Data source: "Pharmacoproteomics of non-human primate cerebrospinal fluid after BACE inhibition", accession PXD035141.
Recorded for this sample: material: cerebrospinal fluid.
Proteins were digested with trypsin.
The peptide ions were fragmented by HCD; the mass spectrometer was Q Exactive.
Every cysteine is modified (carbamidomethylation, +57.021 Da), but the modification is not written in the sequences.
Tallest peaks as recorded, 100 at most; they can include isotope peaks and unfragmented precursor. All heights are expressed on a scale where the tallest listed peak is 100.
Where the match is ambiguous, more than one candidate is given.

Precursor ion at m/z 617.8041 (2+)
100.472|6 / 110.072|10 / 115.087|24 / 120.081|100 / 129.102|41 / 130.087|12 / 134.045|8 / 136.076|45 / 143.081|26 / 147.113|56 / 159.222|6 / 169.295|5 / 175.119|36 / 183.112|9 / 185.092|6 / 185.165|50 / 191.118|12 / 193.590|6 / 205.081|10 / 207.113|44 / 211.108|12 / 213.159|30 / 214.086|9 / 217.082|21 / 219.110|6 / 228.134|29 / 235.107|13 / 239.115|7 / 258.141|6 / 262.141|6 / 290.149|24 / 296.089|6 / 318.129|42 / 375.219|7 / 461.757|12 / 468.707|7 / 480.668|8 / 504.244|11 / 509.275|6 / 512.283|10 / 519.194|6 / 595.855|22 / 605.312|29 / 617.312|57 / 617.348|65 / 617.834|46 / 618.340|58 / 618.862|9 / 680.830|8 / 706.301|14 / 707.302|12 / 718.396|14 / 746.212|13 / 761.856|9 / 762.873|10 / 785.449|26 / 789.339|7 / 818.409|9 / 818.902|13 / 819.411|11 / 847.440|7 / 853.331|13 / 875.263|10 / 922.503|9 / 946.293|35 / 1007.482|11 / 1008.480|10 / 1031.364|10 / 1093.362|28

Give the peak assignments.
147.11 y1 | 375.22 y3 | 605.31 y5 | 718.40 y6 | 847.44 y7 | 1007.48 y8 | 504.24 y8++ | 228.13 b2 | 129.10 y1-H2O | 130.09 y1-NH3 | 258.14 y2-H2O | 211.11 b2-NH3 | 1008.48 y8 iso1

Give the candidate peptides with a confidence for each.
{"LNCEITEVEK": "99%"}